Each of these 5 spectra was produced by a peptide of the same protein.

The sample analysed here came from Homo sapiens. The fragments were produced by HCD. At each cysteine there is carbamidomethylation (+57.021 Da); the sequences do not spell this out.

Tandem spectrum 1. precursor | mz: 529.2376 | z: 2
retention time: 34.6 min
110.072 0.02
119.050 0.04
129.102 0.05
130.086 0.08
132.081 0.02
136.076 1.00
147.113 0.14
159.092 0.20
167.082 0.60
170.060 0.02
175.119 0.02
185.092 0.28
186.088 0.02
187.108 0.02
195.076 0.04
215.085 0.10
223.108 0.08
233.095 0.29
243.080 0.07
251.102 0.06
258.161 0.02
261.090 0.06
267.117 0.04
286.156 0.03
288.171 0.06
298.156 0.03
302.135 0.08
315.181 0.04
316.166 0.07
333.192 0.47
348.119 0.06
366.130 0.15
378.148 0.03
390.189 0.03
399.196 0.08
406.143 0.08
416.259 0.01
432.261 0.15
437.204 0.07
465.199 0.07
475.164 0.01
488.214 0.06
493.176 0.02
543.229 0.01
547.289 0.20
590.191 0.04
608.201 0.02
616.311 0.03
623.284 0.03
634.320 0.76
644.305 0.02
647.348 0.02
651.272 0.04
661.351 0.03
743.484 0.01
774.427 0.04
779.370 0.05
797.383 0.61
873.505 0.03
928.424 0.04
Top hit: EMYSDVWK (0.99)
Marked peaks: 129.102: y1-H2O; 130.086: y1-NH3; 136.076: imm(Y); 147.113: y1; 159.092: imm(W); 223.108: internal YS-CO; 233.095: a2; 243.080: b2-H2O; 251.102: internal YS; 258.161: internal VW-CO; 261.090: b2; 286.156: internal VW; 302.135: internal SDV; 315.181: y2-H2O; 316.166: y2-NH3; 333.192: y2; 348.119: internal YSD-H2O; 366.130: internal YSD; 390.189: y6-H2O 2+; 399.196: y6 2+; 406.143: b3-H2O; 432.261: y3; 465.199: internal YSDV; 488.214: internal SDVW; 493.176: b4-H2O; 547.289: y4; 608.201: b5-H2O; 616.311: y5-H2O; 634.320: y5; 779.370: y6-H2O; 797.383: y6; 928.424: y7

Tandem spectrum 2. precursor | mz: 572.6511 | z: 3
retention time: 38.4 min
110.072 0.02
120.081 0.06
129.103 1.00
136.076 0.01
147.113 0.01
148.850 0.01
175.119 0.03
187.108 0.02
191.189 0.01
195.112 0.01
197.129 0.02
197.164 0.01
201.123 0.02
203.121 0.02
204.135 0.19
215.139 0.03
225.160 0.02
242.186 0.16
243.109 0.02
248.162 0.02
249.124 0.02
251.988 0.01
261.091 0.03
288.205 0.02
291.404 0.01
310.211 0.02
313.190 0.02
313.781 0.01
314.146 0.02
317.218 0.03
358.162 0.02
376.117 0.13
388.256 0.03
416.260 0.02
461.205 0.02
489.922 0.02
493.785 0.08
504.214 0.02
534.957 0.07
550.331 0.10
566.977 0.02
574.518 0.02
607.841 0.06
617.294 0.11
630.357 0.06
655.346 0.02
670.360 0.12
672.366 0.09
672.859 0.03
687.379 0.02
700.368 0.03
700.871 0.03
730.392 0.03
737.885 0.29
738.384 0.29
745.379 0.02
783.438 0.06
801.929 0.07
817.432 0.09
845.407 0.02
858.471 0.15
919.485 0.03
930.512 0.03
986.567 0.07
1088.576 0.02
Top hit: LKMEDIKEVNQALKG (0.99)
Marked peaks: 187.108: y2-NH3; 204.135: y2; 225.160: b2-NH3; 242.186: b2; 313.190: internal QAL; 314.146: internal NQA; 317.218: y3; 358.162: internal EDI; 376.117: internal MED; 388.256: y4; 493.785: y9 2+; 504.214: internal KMED; 534.957: y14 3+; 550.331: y10 2+; 566.977: precursor-NH3 3+; 607.841: y11 2+; 617.294: b5; 630.357: y6; 672.366: y12 2+; 700.368: b12 2+; 700.871: b12 2+ 13C; 730.392: b6; 737.885: y13 2+; 738.384: y13 2+ 13C; 801.929: y14 2+; 858.471: b7; 986.567: y9

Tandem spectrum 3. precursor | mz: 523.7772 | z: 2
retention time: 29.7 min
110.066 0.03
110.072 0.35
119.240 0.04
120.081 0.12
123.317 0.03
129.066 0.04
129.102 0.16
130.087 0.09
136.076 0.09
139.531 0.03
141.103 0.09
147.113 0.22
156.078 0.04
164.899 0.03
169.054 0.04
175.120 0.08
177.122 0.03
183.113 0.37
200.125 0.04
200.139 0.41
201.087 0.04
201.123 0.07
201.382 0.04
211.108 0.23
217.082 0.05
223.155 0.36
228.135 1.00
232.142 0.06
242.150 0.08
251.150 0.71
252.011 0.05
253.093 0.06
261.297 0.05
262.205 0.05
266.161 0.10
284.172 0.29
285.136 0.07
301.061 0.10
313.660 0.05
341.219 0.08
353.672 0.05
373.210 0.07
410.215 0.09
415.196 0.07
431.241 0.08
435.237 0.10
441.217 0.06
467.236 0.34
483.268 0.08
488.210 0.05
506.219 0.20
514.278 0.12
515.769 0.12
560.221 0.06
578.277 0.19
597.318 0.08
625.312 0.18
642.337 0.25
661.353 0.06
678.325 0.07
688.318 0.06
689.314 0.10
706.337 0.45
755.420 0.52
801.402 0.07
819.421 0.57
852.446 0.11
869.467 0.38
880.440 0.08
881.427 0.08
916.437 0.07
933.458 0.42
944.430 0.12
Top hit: INLQM[Oxidation]FHK (0.99)
Marked peaks: 110.072: imm(H); 120.081: imm(F); 129.102: y1-H2O; 130.087: y1-NH3; 147.113: y1; 200.139: a2; 211.108: b2-NH3; 228.135: b2; 242.150: internal LQ; 266.161: y2-H2O; 284.172: y2; 285.136: internal FH; 341.219: b3; 353.672: y5 2+; 410.215: y6 2+; 431.241: y3; 435.237: y7-CH4SO 2+; 467.236: y7 2+; 514.278: y4-CH4SO; 578.277: y4; 642.337: y5-CH4SO; 689.314: y5-NH3; 706.337: y5; 755.420: y6-CH4SO; 819.421: y6; 869.467: y7-CH4SO; 916.437: y7-NH3; 933.458: y7

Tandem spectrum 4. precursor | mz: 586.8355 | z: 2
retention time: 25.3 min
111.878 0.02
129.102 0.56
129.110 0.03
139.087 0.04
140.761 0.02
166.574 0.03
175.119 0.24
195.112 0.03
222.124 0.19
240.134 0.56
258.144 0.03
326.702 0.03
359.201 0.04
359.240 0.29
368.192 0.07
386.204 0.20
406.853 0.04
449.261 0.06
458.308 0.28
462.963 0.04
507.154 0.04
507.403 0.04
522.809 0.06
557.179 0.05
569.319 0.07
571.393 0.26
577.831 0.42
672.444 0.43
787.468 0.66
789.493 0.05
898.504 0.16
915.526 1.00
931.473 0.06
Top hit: EKQDTLVALR (0.99)
Marked peaks: 175.119: y1; 240.134: b2-H2O; 258.144: b2; 359.240: y3; 368.192: b3-H2O; 386.204: b3; 449.261: y8-H2O 2+; 458.308: y4; 571.393: y5; 577.831: precursor-H2O 2+; 672.444: y6; 787.468: y7; 898.504: y8-NH3; 915.526: y8

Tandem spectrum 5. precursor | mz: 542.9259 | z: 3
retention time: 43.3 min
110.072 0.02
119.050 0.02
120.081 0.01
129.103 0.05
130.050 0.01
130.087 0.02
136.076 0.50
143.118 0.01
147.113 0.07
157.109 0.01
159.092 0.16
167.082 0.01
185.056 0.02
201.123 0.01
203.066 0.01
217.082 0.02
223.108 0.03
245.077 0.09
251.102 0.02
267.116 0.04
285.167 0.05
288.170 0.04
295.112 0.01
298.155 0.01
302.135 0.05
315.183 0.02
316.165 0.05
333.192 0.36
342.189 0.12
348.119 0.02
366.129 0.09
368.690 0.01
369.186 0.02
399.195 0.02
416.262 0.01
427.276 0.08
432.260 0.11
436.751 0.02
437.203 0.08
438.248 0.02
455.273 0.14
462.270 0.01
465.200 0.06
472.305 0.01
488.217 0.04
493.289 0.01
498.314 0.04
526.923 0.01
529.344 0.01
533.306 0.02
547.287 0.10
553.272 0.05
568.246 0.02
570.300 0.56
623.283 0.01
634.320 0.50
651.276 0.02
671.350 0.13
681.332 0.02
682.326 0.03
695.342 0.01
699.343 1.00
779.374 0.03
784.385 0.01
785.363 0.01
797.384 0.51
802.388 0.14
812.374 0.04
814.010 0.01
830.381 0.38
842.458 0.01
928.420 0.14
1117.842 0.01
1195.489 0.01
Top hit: RQGLDEMYSDVWK (0.99)
Marked peaks: 129.103: y1-H2O; 130.087: y1-NH3; 136.076: imm(Y); 147.113: y1; 159.092: imm(W); 185.056: internal SD-H2O; 203.066: internal SD; 217.082: internal DE-CO; 223.108: internal YS-CO; 245.077: internal DE; 251.102: internal YS; 267.116: internal MY-CO; 285.167: b2; 295.112: internal MY; 302.135: internal SDV; 315.183: y2-H2O; 316.165: y2-NH3; 333.192: y2; 342.189: b3; 348.119: internal YSD-H2O; 366.129: internal YSD; 399.195: y6 2+; 427.276: a4; 432.260: y3; 438.248: b4-NH3; 455.273: b4; 465.200: internal YSDV; 488.217: b8-H2O 2+; 547.287: y4; 553.272: b5-NH3; 570.300: b5; 634.320: y5; 671.350: a6; 681.332: b6-H2O; 699.343: b6; 779.374: y6-H2O; 797.384: y6; 802.388: a7; 812.374: b7-H2O; 830.381: b7; 928.420: y7

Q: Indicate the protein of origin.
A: RUN and FYVE domain-containing protein 1 (RUFY1, Q96T51).

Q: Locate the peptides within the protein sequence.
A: RQGLDEMYSDVWK (393-405), EMYSDVWK (398-405), EKQDTLVALR (444-453), INLQMFHK (462-469), LKMEDIKEVNQALKG (622-636).

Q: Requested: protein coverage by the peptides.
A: The sequence coverage is 46 of 708 residues, equal to 6%.